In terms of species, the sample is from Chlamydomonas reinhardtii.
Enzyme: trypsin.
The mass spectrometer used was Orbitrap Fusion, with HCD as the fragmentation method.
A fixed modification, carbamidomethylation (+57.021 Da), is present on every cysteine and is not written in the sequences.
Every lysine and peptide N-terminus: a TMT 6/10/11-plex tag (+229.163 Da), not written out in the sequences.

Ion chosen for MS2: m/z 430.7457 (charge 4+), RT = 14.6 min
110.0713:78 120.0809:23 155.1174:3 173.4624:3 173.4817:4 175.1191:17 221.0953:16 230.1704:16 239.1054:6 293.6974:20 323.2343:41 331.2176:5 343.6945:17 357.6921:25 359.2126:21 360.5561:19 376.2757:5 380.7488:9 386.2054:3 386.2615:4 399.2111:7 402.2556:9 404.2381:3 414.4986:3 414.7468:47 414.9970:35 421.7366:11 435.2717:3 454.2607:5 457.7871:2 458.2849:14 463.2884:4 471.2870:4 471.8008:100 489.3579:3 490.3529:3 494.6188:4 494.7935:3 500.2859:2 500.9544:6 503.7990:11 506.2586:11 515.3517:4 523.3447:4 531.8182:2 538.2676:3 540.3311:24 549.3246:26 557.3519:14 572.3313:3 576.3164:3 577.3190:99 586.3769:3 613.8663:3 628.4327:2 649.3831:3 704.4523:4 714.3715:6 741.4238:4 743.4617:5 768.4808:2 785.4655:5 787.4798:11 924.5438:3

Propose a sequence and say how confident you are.
EAFHM[Oxidation]VDLKR (98%)

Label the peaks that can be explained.
471.8008 is y6-CH4SO++, 577.3190 is b3+, 110.0713 is imm(H), 414.7468 is precursor-CH4SO++++, 323.2343 is y3++, 414.9970 is precursor-CH4SO++++ 13C, 549.3246 is a3+, 357.6921 is b4++, 540.3311 is y7-CH4SO++, 120.0809 is imm(F), 359.2126 is b1+, 175.1191 is y1+, 230.1704 is intact tag, 503.7990 is y6++, 380.7488 is y4++, 402.2556 is a2+, 714.3715 is b4+, 743.4617 is y4-NH3+, 331.2176 is a1+, 515.3517 is y2-NH3+, 572.3313 is y7++, 494.7935 is y6-H2O++, 586.3769 is DLK internal, 628.4327 is y3-NH3+

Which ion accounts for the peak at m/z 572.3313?
It is y7++ at m/z 572.3313: the last 7 residues (HMVDLKR), charge 2+.

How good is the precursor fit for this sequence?
Calc. m/z 430.7459, error -0.4 ppm.

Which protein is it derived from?
Uncharacterized protein (CHLRE_08g362550v5, A8J4D6), residues 303 to 312.

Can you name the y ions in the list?
y1, y3, y4, y6 and y7.